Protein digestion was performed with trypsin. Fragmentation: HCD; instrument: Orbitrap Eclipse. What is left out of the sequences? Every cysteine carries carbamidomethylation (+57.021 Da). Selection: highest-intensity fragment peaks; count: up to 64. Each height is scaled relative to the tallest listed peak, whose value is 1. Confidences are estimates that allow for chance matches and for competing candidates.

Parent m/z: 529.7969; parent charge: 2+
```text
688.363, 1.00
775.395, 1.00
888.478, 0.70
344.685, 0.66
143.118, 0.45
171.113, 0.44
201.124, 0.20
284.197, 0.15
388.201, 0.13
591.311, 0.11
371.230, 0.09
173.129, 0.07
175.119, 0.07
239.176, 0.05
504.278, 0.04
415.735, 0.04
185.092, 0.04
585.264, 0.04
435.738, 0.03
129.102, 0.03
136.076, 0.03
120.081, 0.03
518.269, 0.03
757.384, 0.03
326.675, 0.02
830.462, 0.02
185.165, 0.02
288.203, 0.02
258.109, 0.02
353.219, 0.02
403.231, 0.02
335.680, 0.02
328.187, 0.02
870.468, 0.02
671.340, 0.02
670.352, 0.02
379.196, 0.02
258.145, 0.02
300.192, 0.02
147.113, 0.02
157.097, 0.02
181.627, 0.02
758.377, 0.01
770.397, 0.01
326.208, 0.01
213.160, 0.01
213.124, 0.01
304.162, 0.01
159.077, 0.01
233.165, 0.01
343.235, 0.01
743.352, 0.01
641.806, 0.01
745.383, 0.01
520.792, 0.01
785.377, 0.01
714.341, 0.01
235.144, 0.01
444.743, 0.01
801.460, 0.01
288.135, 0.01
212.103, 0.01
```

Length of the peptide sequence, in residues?
Its length is 10 residues.

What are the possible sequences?
  AVISPSTVER (0.99)

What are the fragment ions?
{"688.363": "y6", "775.395": "y7", "888.478": "y8", "344.685": "y6(2+)", "143.118": "a2", "171.113": "b2", "201.124": "int(IS)", "284.197": "b3", "388.201": "y7(2+)", "591.311": "y5", "371.230": "b4", "173.129": "int(IS-CO)", "175.119": "y1", "504.278": "y4", "185.092": "int(SP)", "435.738": "y8-H2O(2+)", "757.384": "y7-H2O", "185.165": "int(VI-CO)", "353.219": "b4-H2O", "403.231": "y3", "335.680": "y6-H2O(2+)", "870.468": "y8-H2O", "671.340": "y6-NH3", "670.352": "y6-H2O", "379.196": "y7-H2O(2+)", "300.192": "int(VIS)", "157.097": "int(SP-CO)", "213.160": "int(VI)", "304.162": "y2", "343.235": "a4", "520.792": "precursor-H2O(2+)", "444.743": "y8(2+)"}